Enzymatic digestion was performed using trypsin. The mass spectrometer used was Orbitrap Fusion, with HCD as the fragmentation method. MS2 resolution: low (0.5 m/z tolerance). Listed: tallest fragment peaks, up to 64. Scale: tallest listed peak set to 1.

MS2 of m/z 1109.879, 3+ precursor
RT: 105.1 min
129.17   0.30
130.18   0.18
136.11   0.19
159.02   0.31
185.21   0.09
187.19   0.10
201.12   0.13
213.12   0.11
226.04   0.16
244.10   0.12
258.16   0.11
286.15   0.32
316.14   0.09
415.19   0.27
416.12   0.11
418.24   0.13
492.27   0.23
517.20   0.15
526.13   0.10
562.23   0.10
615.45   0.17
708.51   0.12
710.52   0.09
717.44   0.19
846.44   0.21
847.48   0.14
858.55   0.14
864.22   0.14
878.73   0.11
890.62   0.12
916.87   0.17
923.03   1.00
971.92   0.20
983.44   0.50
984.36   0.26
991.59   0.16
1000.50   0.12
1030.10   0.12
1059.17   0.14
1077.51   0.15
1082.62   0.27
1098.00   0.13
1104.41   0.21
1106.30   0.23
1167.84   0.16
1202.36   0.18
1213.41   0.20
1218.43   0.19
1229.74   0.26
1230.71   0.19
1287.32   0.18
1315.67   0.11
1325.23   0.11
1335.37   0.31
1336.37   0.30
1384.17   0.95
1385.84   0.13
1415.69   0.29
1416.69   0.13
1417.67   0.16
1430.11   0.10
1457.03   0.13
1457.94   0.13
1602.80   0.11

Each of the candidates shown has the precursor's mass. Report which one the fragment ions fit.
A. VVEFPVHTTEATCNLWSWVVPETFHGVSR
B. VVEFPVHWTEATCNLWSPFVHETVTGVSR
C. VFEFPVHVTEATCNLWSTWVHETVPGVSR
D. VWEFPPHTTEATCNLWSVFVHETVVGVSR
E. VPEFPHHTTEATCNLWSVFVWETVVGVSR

D

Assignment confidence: near certain
Peak identities: 418.24 = y4, 517.20 = y5, 717.44 = y7, 846.44 = y8, 983.44 = y9, 492.27 = y9 2+, 1082.62 = y10, 1229.74 = y11, 615.45 = y11 2+, 1415.69 = y13, 708.51 = y13 2+, 1167.84 = y21 2+, 1218.43 = y22 2+, 1335.37 = y24 2+, 890.62 = y24 3+, 1384.17 = y25 2+, 923.03 = y25 3+, 971.92 = y26 3+, 286.15 = b2, 415.19 = b3, 562.23 = b4, 864.22 = b15 2+, 1000.50 = b17 2+, 244.10 = y2-H2O, 1077.51 = b9-H2O, 991.59 = b17-H2O 2+, 258.16 = a2, 159.02 = imm. W, 416.12 = b3 13C, 847.48 = y8 13C, 984.36 = y9 13C, 1230.71 = y11 13C, 1416.69 = y13 13C